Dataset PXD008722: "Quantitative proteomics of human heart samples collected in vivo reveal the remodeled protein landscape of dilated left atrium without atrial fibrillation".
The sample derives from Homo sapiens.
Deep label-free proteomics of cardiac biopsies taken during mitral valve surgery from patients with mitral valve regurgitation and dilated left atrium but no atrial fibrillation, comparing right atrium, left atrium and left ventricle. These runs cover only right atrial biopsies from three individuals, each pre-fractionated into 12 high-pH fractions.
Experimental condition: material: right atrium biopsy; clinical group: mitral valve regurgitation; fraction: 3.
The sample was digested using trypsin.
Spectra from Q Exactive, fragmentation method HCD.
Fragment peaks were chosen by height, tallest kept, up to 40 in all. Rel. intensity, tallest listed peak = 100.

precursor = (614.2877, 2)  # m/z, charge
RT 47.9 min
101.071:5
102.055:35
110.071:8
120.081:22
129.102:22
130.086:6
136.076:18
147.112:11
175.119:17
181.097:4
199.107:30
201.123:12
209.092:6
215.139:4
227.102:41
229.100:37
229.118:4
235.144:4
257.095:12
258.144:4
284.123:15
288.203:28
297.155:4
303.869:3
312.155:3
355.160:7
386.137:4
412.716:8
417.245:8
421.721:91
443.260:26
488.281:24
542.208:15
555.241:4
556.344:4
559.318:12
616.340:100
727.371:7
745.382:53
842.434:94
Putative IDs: {"C[+39.9949]LEPEGAAELR": "75%"}
Matched peaks:
| m/z | ion |
|---|---|
| 616.34 | y6 |
| 842.43 | y8 |
| 421.72 | y8^2 |
| 745.38 | y7 |
| 227.10 | int EP |
| 229.10 | a2 |
| 102.06 | immonium E |
| 199.11 | int EP-CO |
| 288.20 | y2 |
| 488.28 | y4 |
| 175.12 | y1 |
| 284.12 | int PEG |
| 559.32 | y5 |
| 257.10 | b2 |
| 417.25 | y3 |
| 412.72 | y8-H2O^2 |
| 727.37 | y7-H2O |
| 355.16 | int PEGA |
| 209.09 | int EP-H2O |
| 386.14 | b3 |
| 555.24 | int PEGAAE |